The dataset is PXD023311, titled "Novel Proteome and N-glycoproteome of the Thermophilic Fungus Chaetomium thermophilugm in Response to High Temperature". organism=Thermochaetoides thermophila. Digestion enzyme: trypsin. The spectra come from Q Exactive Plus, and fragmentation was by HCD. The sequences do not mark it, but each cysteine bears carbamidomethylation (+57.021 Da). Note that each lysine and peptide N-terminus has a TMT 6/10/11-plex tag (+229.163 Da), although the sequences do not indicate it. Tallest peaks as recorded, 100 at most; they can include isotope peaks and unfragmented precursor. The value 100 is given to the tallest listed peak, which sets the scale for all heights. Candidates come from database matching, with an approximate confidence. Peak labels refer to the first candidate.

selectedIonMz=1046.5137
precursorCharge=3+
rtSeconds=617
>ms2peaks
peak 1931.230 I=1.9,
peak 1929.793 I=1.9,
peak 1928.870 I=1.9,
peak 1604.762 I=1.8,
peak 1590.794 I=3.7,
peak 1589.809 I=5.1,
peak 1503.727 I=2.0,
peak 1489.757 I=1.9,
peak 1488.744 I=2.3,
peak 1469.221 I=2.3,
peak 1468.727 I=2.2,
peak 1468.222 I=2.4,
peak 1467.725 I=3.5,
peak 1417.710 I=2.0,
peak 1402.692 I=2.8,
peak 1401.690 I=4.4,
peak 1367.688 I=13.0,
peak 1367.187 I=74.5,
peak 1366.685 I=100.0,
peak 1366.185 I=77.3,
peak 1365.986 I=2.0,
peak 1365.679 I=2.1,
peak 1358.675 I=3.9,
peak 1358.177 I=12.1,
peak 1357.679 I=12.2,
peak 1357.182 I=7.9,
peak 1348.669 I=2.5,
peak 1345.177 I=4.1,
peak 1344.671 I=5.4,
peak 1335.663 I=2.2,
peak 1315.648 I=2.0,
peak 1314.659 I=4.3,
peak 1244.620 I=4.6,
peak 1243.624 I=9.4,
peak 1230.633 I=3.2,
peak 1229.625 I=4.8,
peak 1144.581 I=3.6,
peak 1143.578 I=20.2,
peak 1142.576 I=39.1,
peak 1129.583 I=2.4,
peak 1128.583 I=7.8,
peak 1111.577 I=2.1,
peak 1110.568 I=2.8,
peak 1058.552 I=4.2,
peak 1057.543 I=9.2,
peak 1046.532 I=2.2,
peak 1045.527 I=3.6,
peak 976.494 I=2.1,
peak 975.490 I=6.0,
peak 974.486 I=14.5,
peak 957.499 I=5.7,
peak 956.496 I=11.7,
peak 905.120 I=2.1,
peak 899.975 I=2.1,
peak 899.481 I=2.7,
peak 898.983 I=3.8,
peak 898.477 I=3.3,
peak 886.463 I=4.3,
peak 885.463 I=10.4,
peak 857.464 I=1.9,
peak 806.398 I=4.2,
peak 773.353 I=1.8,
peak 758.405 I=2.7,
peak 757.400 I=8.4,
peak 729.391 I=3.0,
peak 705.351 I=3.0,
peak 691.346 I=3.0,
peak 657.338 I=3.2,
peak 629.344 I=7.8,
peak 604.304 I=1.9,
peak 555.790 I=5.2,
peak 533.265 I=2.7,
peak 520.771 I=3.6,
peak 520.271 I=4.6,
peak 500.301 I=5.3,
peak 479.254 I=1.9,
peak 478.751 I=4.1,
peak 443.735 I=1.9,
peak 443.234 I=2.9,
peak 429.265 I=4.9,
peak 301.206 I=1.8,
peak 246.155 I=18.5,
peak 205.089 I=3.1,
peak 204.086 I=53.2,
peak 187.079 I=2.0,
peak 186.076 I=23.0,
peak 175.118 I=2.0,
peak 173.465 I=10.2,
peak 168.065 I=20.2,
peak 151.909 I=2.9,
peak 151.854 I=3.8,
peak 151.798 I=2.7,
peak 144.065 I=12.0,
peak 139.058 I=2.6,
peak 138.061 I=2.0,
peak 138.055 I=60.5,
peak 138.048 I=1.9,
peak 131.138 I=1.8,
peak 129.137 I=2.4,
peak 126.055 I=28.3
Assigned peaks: 175.118: y1 | 246.155: y2 | 533.265: y5 | 604.304: y6 | 705.351: y7 | 806.398: y8 | 974.486: y10 | 1142.576: y12 | 1243.624: y13 | 1314.659: y14 | 1401.690: y15 | 301.206: b1 | 429.265: b2 | 500.301: b3 | 629.344: b4 | 757.400: b5 | 885.463: b6 | 956.496: b7 | 1057.543: b8 | 1128.583: b9 | 1229.625: b10 | 1417.710: b12 | 1488.744: b13 | 1110.568: b9-H2O | 857.464: a6 | 138.055: ox HexNAc fragment | 144.065: ox HexNAc fragment | 168.065: ox HexNAc-2H2O | 186.076: ox HexNAc-H2O | 204.086: ox HexNAc | 1366.185: Y0++ | 1467.725: Y1++ | 129.137: reporter ion | 131.138: reporter ion | 139.058: ox HexNAc fragment iso1 | 187.079: ox HexNAc-H2O iso1 | 205.089: ox HexNAc iso1 | 758.405: b5 iso1 | 886.463: b6 iso1 | 957.499: b7 iso1 | 975.490: y10 iso1 | 976.494: y10 iso2 | 1058.552: b8 iso1 | 1111.577: b9-H2O iso1 | 1129.583: b9 iso1 | 1143.578: y12 iso1 | 1144.581: y12 iso2 | 1230.633: b10 iso1 | 1244.620: y13 iso1 | 1366.685: Y0++ iso1 | 1367.187: Y0++ iso2 | 1367.688: Y0++ iso3 | 1402.692: y15 iso1 | 1468.222: Y1++ iso1 | 1468.727: Y1++ iso2 | 1469.221: Y1++ iso3 | 1489.757: b13 iso1
Proposed peptide: AQAEQQATATTSATPAPATTATADAR + O-linked sugar of composition HexNAc2 (+406.159 Da) (site open) [highly likely]
Neutral mass: 3136.519 Da